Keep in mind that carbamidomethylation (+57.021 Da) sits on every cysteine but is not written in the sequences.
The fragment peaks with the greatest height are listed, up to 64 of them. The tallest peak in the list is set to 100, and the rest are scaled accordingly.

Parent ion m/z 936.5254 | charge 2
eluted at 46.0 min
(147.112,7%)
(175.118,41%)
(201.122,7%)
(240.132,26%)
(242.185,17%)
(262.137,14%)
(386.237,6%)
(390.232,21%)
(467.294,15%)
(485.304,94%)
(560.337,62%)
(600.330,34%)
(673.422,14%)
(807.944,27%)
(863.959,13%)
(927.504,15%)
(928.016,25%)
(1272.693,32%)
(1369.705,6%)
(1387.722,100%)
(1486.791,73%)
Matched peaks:
  147.112 y1
  262.137 y2
  390.232 y3
  560.337 y5
  673.422 y6
  1272.693 y11
  1387.722 y12
  1486.791 y13
  807.944 y14 2+
  386.237 b4
  485.304 b5
  600.330 b6
  1369.705 b13
  240.132 b3-H2O
  467.294 b5-H2O
  927.504 precursor-H2O 2+
  201.122 int(SL)
  242.185 int(LK)
Likeliest peptide: GSLKVN[+0.9840]EEVEIIGIKDK (0.99)
Elemental formula: C82H142N20O29
Precursor error: +5.9 ppm
Backbone bonds with an ion: 10 of 16
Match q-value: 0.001
Residues whose order the peaks leave open: G1-L3, E7-I11

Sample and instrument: The sample: organism: Homo sapiens; material: dental calculus (archaeological); extract: SP3 protein extraction, trypsin digest. Peptides were generated by digestion with trypsin. Instrument = Q Exactive.